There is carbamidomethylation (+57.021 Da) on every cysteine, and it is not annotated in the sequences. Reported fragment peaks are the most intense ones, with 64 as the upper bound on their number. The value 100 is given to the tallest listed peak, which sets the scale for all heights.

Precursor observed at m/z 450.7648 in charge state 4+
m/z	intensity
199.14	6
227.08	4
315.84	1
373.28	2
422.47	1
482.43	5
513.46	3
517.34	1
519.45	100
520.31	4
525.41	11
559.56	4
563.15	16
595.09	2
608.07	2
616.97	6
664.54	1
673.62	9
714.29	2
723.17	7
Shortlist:
- LLEVLDTEKELLKEK | almost certain, 99%
Chemical formula: C81H142N18O27; Intensity explained: 92%; Bond coverage: 7 of 14; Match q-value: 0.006; Measured neutral mass: 1799.030 Da; Order not fixed by the main ion series: T7-L11, L12-K15
Assigned peaks:
ion	m/z
a2	199.14
b2	227.08
y12+++	482.43
y4	517.34
y13-H2O+++	519.45
y13+++	525.41
y9++	559.56
y14+++	563.15
y10-H2O++	608.07
y10++	616.97
y11++	673.62
y12++	723.17

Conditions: Digested with trypsin. Expect fragment mass errors of up to 0.5 m/z.